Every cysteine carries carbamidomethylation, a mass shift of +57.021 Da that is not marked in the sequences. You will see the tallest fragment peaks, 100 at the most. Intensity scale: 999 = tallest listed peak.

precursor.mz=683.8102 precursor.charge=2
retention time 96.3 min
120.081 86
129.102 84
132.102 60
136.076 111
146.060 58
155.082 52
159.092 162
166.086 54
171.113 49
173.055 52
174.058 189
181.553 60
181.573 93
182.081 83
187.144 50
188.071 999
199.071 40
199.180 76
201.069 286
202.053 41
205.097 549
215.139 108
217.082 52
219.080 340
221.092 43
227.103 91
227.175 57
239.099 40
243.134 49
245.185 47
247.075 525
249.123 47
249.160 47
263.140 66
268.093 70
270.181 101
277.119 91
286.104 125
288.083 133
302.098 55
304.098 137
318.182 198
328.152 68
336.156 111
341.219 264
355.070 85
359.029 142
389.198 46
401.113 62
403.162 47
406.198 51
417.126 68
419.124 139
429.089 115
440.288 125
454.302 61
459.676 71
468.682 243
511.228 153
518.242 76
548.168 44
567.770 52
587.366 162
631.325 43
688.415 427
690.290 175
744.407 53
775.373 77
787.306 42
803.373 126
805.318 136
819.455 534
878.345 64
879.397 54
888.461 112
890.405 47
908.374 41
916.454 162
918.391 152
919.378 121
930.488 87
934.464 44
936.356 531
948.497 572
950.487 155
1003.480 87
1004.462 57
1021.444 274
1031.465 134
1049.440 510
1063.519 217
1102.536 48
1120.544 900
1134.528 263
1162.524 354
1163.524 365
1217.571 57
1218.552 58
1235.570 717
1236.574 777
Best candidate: MDGDEMTRIIW
Certainty: high
Other contenders: none close
Mass error: +0.1 ppm; Bond coverage: 10 of 10; Protein: Isocitrate dehydrogenase [NADP], mitochondrial (IDH2, P48735); Protein positions: 53-63; Neutral mass: 1365.606 Da
Peaks accounted for:
205.097 y1
318.182 y2
587.366 y4
688.415 y5
819.455 y6
948.497 y7
1063.519 y8
1120.544 y9
1235.570 y10
247.075 b2
304.098 b3
419.124 b4
548.168 b5
936.356 b8
468.682 b8^2
1049.440 b9
1162.524 b10
930.488 y7-H2O
1102.536 y9-H2O
1217.571 y10-H2O
1218.552 y10-NH3
401.113 b4-H2O
459.676 b8-H2O^2
219.080 a2
1021.444 a9
1134.528 a10
173.055 internal-DG
199.180 internal-II-CO
227.175 internal-II
288.083 internal-DGD
302.098 internal-GDE
389.198 internal-MTR
417.126 internal-DGDE
518.242 internal-EMTR
159.092 Imm-W
1163.524 b10 isotope
1236.574 y10 isotope

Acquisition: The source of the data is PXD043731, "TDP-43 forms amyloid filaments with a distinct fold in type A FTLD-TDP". The biological material was derived from Homo sapiens. The proteins had been digested by chymotrypsin. Spectra were recorded on Orbitrap Eclipse using HCD fragmentation.